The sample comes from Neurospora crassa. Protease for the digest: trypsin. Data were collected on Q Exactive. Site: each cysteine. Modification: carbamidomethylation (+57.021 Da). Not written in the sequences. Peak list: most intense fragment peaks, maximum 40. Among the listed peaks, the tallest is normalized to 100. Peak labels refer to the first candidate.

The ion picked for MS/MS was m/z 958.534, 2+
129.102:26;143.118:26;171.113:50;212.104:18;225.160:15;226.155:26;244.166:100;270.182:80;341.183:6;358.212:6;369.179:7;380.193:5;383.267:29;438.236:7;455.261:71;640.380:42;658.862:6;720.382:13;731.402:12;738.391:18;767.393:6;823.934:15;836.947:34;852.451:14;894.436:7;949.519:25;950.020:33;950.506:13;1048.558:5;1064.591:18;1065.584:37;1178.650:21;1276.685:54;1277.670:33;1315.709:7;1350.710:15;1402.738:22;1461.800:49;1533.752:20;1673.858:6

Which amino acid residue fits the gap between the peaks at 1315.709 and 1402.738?
The spacing of 87.029 matches serine (S), whose residue mass is 87.032.

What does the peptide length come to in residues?
Number of residues: 18.

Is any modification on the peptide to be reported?
No, there is none to report.

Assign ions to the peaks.
244.166 y2
358.212 y3
455.261 y4
640.380 y6
852.451 y8
1065.584 y10
1178.650 y11
1315.709 y12
1402.738 y13
767.393 y14(2+)
823.934 y15(2+)
171.113 b2
270.182 b3
383.267 b4
738.391 b7
1064.591 b10
1276.685 b12
1461.800 b14
731.402 b14(2+)
836.947 b16(2+)
129.102 y1-18
226.155 y2-18
341.183 y3-17
438.236 y4-17
1048.558 y10-17
720.382 b7-18
143.118 a2
949.519 prec-18(2+)
950.020 prec-17(2+)
212.104 int PN

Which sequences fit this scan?
1) AVVLMSHLGRPDGKPNPK 99%

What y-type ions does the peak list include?
y2, y3, y4, y6, y8, y10, y11, y12, y13, y14 and y15.